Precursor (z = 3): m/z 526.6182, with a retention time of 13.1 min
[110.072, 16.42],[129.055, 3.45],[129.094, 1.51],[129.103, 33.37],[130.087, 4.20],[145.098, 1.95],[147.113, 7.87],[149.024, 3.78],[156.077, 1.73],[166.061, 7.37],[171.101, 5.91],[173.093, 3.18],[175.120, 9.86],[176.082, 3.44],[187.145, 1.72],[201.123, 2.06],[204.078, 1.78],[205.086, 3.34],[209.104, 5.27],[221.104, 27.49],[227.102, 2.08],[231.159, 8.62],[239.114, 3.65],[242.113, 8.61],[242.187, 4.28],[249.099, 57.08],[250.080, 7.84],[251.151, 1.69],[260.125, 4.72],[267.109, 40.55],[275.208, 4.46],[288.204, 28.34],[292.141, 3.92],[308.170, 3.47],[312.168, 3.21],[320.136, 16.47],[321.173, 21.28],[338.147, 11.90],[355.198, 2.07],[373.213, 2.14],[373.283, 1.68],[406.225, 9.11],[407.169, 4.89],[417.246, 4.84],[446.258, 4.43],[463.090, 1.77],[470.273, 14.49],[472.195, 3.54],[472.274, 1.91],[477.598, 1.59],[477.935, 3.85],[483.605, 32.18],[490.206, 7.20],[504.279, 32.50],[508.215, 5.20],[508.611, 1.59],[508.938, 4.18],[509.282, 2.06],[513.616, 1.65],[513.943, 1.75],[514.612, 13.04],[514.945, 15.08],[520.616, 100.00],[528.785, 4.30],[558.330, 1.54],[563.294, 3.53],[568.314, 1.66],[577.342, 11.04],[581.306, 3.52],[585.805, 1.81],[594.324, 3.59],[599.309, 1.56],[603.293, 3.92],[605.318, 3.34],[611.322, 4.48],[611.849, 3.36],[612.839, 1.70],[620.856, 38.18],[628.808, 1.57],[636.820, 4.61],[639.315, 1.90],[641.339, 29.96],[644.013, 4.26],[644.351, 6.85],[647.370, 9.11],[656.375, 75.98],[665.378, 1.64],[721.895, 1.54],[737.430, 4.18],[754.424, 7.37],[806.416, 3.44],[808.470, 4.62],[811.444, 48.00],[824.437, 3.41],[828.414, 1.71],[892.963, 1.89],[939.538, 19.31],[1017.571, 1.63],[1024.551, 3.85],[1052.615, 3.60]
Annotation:
175.120 y1
288.204 y2
417.246 y3
504.279 y4
641.339 y5
321.173 y5++
754.424 y6
811.444 y7
406.225 y7++
939.538 y8
470.273 y8++
1052.615 y9
577.342 y10++
620.856 y11++
656.375 y12++
483.605 y13+++
267.109 b2
338.147 b3
639.315 b6
581.306 b11++
312.168 y5-H2O++
611.849 y11-H2O++
647.370 y12-H2O++
249.099 b2-H2O
320.136 b3-H2O
407.169 b4-H2O
508.215 b5-H2O
806.416 b8-H2O
528.785 b10-H2O++
636.820 b12-H2O++
239.114 a2
520.616 prec-H2O+++
209.104 internal-HA
242.113 internal-AST-H2O
242.187 internal-LK
251.151 internal-LH
260.125 internal-AST
308.170 internal-GLH
110.072 H immonium
Peptide call: EHASTLKGLHSEIR
Certainty: 99%
Other candidates: n/a
Chemical formula: C67H112N22O22
Precursor mass error: +0.4 ppm
Intensity explained: 72%
Source protein: Coiled-coil domain-containing protein 92 (CCDC92, Q53HC0)
Organism: Homo sapiens
Measured neutral mass: 1576.833 Da
Residues whose order the peaks leave open: none

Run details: Sample source (organism): Homo sapiens. The enzyme used for digestion was trypsin. Fragmentation = HCD.